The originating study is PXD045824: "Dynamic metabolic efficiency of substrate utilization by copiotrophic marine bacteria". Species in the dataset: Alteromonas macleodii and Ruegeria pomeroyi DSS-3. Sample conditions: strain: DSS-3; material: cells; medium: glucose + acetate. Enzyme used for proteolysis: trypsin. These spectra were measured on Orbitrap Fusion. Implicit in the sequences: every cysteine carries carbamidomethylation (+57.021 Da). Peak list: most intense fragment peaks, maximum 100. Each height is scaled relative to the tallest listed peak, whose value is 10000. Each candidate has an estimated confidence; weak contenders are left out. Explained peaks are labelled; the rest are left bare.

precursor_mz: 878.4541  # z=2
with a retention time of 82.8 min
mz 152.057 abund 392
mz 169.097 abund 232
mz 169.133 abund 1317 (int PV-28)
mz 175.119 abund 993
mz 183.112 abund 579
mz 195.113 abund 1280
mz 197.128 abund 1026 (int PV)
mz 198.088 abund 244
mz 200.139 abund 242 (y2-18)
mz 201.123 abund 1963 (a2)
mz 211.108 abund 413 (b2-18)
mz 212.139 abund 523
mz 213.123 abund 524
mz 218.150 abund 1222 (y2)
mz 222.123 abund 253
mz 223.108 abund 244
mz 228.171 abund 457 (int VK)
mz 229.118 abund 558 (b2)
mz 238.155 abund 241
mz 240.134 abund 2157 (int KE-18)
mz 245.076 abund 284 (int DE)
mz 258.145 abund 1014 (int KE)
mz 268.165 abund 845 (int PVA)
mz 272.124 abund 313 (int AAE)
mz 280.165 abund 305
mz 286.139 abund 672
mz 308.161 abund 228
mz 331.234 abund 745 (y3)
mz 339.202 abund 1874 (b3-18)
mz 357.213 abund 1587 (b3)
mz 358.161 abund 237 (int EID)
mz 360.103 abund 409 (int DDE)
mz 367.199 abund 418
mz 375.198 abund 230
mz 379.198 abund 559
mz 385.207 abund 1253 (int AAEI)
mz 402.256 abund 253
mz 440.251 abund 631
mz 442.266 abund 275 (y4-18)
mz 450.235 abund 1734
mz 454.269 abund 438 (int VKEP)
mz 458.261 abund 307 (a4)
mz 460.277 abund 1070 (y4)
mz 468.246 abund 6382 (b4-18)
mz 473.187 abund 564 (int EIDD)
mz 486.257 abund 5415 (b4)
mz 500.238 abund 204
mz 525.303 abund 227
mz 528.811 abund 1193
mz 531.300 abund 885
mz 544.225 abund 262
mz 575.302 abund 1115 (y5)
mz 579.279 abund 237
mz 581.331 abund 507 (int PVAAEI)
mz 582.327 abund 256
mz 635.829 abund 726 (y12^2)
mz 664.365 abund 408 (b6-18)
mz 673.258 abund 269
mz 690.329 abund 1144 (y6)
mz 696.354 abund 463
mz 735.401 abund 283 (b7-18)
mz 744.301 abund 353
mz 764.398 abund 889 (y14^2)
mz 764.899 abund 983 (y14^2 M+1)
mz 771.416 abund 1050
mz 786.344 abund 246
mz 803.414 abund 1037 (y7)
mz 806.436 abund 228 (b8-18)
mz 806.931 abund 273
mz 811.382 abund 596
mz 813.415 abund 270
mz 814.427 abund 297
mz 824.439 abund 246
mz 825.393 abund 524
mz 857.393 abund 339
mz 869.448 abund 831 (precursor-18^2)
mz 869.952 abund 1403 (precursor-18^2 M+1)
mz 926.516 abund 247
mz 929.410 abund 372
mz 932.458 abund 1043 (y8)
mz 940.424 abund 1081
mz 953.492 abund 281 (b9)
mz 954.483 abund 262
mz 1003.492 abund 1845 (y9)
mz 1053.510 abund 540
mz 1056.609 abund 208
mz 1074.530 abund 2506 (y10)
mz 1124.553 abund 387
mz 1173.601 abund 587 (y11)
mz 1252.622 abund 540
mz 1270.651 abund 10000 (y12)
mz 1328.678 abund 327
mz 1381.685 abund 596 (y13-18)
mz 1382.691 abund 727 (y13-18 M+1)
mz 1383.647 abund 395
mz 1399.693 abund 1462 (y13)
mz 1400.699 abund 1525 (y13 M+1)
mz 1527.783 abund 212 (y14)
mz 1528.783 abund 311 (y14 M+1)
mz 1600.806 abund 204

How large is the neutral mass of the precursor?
The neutral mass is 1754.894 Da, from (m/z − 1.00728) × 2.

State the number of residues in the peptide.
Residue count: 16.

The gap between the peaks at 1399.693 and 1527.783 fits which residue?
With a residue mass of 128.095, lysine (K) matches the gap of 128.090.

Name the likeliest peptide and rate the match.
1. EVKEPVAAEIDDELAK (confidence 0.99)

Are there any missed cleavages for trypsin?
The chain stayed uncut after K3, which makes 1.